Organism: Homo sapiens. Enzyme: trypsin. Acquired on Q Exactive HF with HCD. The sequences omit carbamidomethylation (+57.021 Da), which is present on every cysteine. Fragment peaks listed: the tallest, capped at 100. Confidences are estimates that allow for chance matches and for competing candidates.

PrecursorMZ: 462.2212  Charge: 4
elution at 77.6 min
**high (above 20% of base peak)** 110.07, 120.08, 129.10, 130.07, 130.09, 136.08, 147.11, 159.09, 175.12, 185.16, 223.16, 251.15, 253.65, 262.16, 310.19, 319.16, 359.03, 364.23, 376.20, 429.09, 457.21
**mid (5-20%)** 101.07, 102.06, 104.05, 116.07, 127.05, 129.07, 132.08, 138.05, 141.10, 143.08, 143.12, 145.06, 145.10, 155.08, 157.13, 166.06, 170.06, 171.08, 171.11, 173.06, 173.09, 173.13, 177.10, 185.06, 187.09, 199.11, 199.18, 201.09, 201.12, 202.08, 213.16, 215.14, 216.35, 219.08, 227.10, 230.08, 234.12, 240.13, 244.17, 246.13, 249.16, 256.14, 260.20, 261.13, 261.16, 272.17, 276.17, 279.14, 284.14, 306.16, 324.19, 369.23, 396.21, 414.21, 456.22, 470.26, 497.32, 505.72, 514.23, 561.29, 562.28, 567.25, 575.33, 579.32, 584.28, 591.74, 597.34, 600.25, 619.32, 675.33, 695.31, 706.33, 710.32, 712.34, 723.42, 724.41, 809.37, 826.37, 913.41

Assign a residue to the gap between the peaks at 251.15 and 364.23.
Delta = 113.08; match: leucine or isoleucine (L/I) (residue mass 113.08).

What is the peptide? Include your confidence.
LHIPWGDNSNQQHGDK
Certainty: 99%

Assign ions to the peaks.
159.09 = Imm-W, 251.15 = b2, 129.10 = y1-H2O, 364.23 = b3, 110.07 = Imm-H, 147.11 = y1, 319.16 = y3, 130.09 = y1-NH3, 223.16 = a2, 457.21 = y8^2, 456.22 = y4, 101.07 = Imm-Q, 505.72 = y9-NH3^2, 826.37 = y7, 600.25 = y11^2, 591.74 = y11-NH3^2, 695.31 = y6-NH3, 514.23 = y9^2, 324.19 = b5^2, 712.34 = y6, 584.28 = y5, 913.41 = y8

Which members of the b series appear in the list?
b2, b3 and b5.